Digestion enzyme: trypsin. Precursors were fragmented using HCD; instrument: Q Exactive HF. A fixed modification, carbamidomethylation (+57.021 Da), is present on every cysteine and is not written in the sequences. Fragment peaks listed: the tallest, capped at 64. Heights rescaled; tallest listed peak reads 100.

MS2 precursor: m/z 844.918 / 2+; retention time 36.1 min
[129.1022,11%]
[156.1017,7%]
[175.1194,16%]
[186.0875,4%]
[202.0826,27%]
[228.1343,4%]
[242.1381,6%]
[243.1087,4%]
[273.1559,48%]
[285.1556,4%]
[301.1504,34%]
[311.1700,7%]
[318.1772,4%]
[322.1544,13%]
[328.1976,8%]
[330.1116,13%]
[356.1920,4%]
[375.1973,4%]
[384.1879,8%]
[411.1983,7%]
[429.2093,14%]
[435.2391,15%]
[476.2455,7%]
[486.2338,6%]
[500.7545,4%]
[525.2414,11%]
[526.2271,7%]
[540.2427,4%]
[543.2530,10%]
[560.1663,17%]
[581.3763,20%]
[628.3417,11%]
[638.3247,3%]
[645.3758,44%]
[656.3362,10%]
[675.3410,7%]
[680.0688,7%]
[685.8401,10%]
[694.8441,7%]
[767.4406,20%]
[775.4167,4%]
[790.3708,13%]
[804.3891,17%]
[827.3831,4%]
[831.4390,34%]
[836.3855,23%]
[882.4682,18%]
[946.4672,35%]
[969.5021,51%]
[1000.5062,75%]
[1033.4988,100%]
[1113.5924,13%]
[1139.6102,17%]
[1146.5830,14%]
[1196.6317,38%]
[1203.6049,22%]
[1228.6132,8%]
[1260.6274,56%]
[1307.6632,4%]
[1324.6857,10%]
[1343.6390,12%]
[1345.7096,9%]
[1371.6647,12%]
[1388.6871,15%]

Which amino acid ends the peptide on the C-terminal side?
Arginine, i.e. R.

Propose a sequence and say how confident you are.
SGGVQGGISN(deam)GEPIIM(ox)R, 99%

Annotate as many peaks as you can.
175.1194 is y1, 322.1544 is y2, 435.2391 is y3, 645.3758 is y5, 831.4390 is y7, 946.4672 is y8, 1033.4988 is y9, 1146.5830 is y10, 1203.6049 is y11, 1260.6274 is y12, 1388.6871 is y13, 694.8441 is y13++, 202.0826 is b3, 301.1504 is b4, 429.2093 is b5, 486.2338 is b6, 543.2530 is b7, 656.3362 is b8, 581.3763 is y5-CH4SO, 767.4406 is y7-CH4SO, 882.4682 is y8-CH4SO, 969.5021 is y9-CH4SO, 1139.6102 is y11-CH4SO, 1196.6317 is y12-CH4SO, 1324.6857 is y13-CH4SO, 1371.6647 is y13-NH3, 685.8401 is y13-H2O++, 411.1983 is b5-H2O, 525.2414 is b7-H2O, 526.2271 is b7-NH3, 638.3247 is b8-H2O, 273.1559 is a4, 628.3417 is a8, 186.0875 is int. QG, 228.1343 is int. VQ, 243.1087 is int. QGG, 285.1556 is int. GVQ, 356.1920 is int. QGGI

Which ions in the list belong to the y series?
y1, y2, y3, y5, y7, y8, y9, y10, y11, y12 and y13.

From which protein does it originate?
Chorismate synthase (aroC, P23353), residues 281 to 297.